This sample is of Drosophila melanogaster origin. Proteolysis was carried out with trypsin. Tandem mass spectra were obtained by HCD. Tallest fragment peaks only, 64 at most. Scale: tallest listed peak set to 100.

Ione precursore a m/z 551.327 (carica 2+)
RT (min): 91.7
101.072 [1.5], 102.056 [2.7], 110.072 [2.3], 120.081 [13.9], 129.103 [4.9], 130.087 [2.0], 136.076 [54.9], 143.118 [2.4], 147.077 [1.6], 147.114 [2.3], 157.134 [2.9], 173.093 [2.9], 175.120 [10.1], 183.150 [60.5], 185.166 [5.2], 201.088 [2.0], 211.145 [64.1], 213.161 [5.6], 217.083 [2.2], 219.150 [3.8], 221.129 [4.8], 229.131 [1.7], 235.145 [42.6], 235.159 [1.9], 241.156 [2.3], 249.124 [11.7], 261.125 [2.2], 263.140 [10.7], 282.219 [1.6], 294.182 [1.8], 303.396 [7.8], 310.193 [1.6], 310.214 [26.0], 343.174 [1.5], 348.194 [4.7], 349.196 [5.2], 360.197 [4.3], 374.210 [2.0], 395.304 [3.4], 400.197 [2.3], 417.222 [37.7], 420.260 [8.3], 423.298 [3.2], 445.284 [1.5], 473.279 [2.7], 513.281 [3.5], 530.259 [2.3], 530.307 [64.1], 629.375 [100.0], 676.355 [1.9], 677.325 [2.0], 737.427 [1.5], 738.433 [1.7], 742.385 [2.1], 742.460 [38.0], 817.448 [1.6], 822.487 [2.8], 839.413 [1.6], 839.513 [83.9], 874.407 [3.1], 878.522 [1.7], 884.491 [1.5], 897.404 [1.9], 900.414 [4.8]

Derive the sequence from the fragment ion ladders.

Precursor neutral mass is 1100.639 Da (m/z 551.327, charge state 2+).

y ions, from the C-terminus, starting at water plus a proton (19.018):
y1 175.120: +156.102 = R
y ion 417.222: +242.102 = a gap, perhaps N + Q
y ion 530.307: +113.085 = L/I
y ion 629.375: +99.068 = V
y ion 839.513: +210.138 = a gap, perhaps L/I + P
Final y -> MH+: 262.13 = a gap, perhaps V + Y

b series (read from the N-terminus; start 1.007, a proton):
b2 263.140: +262.133 = a gap, perhaps V + Y
b3 360.197: +97.057 = P
b4 473.279: +113.082 = L/I
b ion 742.460: +269.181 = a gap, perhaps L/I + R
Delta mass, final b ion to full peptide (MH+ minus water): 341.18 = an unassigned stretch

From b 742.460, y 417.222 and the neutral mass: 57.03 = G
From b 742.460, y 175.120 and the neutral mass: 185.07 = a gap, perhaps A + N, or G + Q

Combined: <262.133>PLVLG<185.07>R. These steps give only the mass of each gap. Read L as L or I.

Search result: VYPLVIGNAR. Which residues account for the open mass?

The gap of 262.133 is VY, calculated 262.132.
The gap of 185.07 is NA, calculated 185.080.
Whole peptide: calculated 1100.634 Da, measured 1100.639.

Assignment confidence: firm
Fragment matches:
y6: 629.38
y8: 839.51
int(PL): 211.15
y5: 530.31
int(PL-CO): 183.15
immonium Y: 136.08
a2: 235.15
b7: 742.46
y4: 417.22
int(PLV): 310.21
b2: 263.14
y1: 175.12
y8++: 420.26
int(LV): 213.16
int(LV-CO): 185.17
b3: 360.20
y5-NH3: 513.28
int(PLVI): 423.30
y8-NH3: 822.49
b4: 473.28
y4-NH3: 400.20
int(YP): 261.13
int(YPL): 374.21
y2-NH3: 229.13
a4: 445.28
y3-NH3: 343.17